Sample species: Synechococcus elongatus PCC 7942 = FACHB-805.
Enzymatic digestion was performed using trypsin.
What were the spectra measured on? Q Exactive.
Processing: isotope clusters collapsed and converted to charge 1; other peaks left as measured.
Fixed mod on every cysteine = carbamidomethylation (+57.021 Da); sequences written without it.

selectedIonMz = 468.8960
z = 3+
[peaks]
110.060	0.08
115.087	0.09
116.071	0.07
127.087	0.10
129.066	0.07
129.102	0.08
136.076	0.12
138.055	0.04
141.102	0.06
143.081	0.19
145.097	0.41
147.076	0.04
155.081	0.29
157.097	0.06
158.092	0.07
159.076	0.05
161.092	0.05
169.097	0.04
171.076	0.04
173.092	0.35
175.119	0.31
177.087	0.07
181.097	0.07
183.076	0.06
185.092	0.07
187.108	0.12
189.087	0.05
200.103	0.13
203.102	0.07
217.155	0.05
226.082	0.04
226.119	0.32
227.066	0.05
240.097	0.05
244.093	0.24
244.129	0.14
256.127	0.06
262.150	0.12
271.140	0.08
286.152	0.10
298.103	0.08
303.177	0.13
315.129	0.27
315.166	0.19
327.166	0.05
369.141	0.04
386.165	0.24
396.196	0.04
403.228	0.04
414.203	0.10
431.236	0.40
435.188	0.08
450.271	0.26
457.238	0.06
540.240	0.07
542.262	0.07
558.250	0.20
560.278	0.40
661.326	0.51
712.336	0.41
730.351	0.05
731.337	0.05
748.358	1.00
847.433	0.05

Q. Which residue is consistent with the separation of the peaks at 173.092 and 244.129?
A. Gap 71.037: alanine (A), residue mass 71.037.

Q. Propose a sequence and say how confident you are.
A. ATAAQDVSTEQQR
P(correct): 99%
Could also be: none found

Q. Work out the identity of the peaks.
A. {"y6": 748.358, "y5": 661.326, "a2": 145.097, "y3": 431.236, "y4": 560.278, "b2": 173.092, "b3-H2O": 226.119, "y1": 175.119, "b2-H2O": 155.081, "int AQD": 315.129, "int QD": 244.093, "int EQQ": 386.165, "b6": 558.250, "int AA": 143.081, "b4": 315.166, "b3": 244.129, "int AQ": 200.103, "y2": 303.177, "int VS": 187.108, "y2-NH3": 286.152, "int AA-CO": 115.087, "int AAQ": 271.140, "b6-H2O": 540.240, "y1-NH3": 158.092, "int ST-CO": 161.092, "y7": 847.433, "y6-H2O": 730.351, "int ST": 189.087, "y6-NH3": 731.337, "int ST-H2O": 171.076, "int VS-H2O": 169.097}

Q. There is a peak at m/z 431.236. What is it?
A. Identity of m/z 431.236: y3 - the last 3 residues (QQR), charge 1+.

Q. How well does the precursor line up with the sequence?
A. Error in ppm: +1.5 (calculated m/z 468.8953).

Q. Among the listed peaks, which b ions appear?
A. b2, b3, b4 and b6.